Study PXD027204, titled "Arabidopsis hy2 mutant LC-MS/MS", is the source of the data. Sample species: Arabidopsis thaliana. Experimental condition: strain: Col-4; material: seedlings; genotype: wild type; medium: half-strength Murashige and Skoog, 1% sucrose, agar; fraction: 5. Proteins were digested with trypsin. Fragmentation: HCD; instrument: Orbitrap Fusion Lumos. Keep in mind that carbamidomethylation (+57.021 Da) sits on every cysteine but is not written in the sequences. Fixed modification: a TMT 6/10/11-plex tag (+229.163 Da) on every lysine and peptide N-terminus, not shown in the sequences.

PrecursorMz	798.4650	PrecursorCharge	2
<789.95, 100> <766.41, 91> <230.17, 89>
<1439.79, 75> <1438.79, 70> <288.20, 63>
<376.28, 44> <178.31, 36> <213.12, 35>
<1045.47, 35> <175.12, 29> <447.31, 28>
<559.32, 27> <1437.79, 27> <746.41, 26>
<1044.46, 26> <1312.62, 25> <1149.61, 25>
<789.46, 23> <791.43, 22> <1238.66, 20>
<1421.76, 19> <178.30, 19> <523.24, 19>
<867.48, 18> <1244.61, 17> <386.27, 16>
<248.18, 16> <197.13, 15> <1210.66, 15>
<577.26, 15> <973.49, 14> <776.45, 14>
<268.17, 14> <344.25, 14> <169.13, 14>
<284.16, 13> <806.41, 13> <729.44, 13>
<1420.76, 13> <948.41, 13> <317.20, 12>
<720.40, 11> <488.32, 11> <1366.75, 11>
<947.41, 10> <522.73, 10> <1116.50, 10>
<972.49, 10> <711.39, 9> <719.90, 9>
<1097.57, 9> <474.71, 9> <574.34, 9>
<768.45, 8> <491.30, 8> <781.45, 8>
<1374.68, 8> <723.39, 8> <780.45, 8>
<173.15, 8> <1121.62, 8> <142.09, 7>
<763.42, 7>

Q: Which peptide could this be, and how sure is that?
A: RLTESGFEAK
Probability correct: 99%
Competing matches: none

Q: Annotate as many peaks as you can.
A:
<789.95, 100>[precursor-NH3 2+] <766.41, 91>[?] <230.17, 89>[cleaved tag]
<1439.79, 75>[?] <1438.79, 70>[?] <288.20, 63>[?]
<376.28, 44>[y1] <178.31, 36>[?] <213.12, 35>[?]
<1045.47, 35>[?] <175.12, 29>[?] <447.31, 28>[y2]
<559.32, 27>[?] <1437.79, 27>[?] <746.41, 26>[?]
<1044.46, 26>[?] <1312.62, 25>[?] <1149.61, 25>[b8]
<789.46, 23>[precursor-H2O 2+] <791.43, 22>[?] <1238.66, 20>[?]
<1421.76, 19>[?] <178.30, 19>[?] <523.24, 19>[?]
<867.48, 18>[y6] <1244.61, 17>[?] <386.27, 16>[b1]
<248.18, 16>[?] <197.13, 15>[?] <1210.66, 15>[y9]
<577.26, 15>[?] <973.49, 14>[?] <776.45, 14>[?]
<268.17, 14>[?] <344.25, 14>[?] <169.13, 14>[?]
<284.16, 13>[?] <806.41, 13>[?] <729.44, 13>[b4]
<1420.76, 13>[?] <948.41, 13>[?] <317.20, 12>[?]
<720.40, 11>[?] <488.32, 11>[?] <1366.75, 11>[?]
<947.41, 10>[?] <522.73, 10>[?] <1116.50, 10>[?]
<972.49, 10>[?] <711.39, 9>[?] <719.90, 9>[?]
<1097.57, 9>[y8] <474.71, 9>[?] <574.34, 9>[?]
<768.45, 8>[?] <491.30, 8>[?] <781.45, 8>[?]
<1374.68, 8>[?] <723.39, 8>[?] <780.45, 8>[y5]
<173.15, 8>[?] <1121.62, 8>[a8] <142.09, 7>[?]
<763.42, 7>[y5-NH3]